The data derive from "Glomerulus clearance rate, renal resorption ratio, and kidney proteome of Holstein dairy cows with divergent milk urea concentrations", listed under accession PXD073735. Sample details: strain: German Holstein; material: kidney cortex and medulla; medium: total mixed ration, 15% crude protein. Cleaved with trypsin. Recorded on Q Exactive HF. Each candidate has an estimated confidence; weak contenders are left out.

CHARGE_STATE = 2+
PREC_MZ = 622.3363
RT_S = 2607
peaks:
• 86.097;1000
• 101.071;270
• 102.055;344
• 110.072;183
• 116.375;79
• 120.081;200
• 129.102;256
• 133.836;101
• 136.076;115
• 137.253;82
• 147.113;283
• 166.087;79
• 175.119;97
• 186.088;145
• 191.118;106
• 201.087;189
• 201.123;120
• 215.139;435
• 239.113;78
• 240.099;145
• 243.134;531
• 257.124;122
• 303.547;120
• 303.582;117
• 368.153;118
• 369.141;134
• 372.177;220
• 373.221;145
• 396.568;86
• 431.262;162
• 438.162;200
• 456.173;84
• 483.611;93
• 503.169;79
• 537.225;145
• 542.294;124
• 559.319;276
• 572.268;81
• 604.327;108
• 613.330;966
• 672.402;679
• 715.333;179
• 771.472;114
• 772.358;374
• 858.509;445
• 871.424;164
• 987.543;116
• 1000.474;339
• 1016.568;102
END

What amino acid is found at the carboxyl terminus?
K, lysine.

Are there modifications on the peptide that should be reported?
None to report.

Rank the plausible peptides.
QGAESVLQNGLK
Assignment confidence: firm

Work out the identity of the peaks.
| m/z | ion |
|---|---|
| 86.097 | imm L/I |
| 613.330 | prec-H2O 2+ |
| 672.402 | y6 |
| 858.509 | y8 |
| 102.055 | imm E |
| 147.113 | y1 |
| 559.319 | y5 |
| 101.071 | a1 |
| 129.102 | y1-H2O |
| 201.087 | internal AE |
| 431.262 | y4 |
| 186.088 | b2 |
| 240.099 | b3-NH3 |
| 369.141 | b4-NH3 |
| 542.294 | y5-NH3 |
| 257.124 | b3 |
| 368.153 | b4-H2O |
| 987.543 | y9 |
| 771.472 | y7 |
| 456.173 | b5-NH3 |
| 572.268 | b6 |
| 239.113 | b3-H2O |

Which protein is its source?
Sodium-coupled monocarboxylate transporter 2 (SLC5A12, A7MBD8), residues 580 to 591.

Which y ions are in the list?
y1, y4, y5, y6, y7, y8 and y9.